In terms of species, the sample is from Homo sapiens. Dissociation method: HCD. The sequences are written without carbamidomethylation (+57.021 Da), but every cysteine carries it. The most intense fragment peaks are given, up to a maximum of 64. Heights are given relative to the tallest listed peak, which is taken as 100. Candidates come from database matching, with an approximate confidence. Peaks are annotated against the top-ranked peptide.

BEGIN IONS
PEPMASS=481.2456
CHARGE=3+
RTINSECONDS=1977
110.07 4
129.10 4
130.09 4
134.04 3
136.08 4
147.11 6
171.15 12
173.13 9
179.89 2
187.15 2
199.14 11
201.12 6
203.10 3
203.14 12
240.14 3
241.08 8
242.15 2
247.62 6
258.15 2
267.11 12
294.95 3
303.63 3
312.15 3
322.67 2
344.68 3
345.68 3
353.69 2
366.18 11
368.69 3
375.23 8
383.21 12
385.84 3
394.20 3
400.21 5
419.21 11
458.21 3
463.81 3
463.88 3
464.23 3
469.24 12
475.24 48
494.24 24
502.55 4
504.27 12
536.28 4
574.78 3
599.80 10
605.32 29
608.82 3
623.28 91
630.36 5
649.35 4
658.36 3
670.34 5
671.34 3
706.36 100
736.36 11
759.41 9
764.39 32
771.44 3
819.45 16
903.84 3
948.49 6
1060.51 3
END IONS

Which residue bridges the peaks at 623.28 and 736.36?
The observed gap, 113.08, agrees with the residue mass of leucine or isoleucine (L/I), 113.08.

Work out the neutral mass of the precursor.
1440.715 Da [(m/z − 1.00728) × 3].

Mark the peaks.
{"147.11": "y1", "375.23": "y3", "504.27": "y4", "605.32": "y5", "706.36": "y6", "353.69": "y6²⁺", "819.45": "y7", "948.49": "y8", "267.11": "b2", "366.18": "b3", "494.24": "b4", "247.62": "b4²⁺", "623.28": "b5", "312.15": "b5²⁺", "736.36": "b6", "368.69": "b6²⁺", "419.21": "b7²⁺", "129.10": "y1-H2O", "130.09": "y1-NH3", "258.15": "y2-H2O", "344.68": "y6-H2O²⁺", "303.63": "b5-NH3²⁺", "574.78": "b10-H2O²⁺", "475.24": "precursor-H2O³⁺", "203.10": "int TT", "110.07": "Imm-H"}

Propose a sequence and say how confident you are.
HEVQELTTEVEK
Match probability: 0.99
Alternative assignments: none close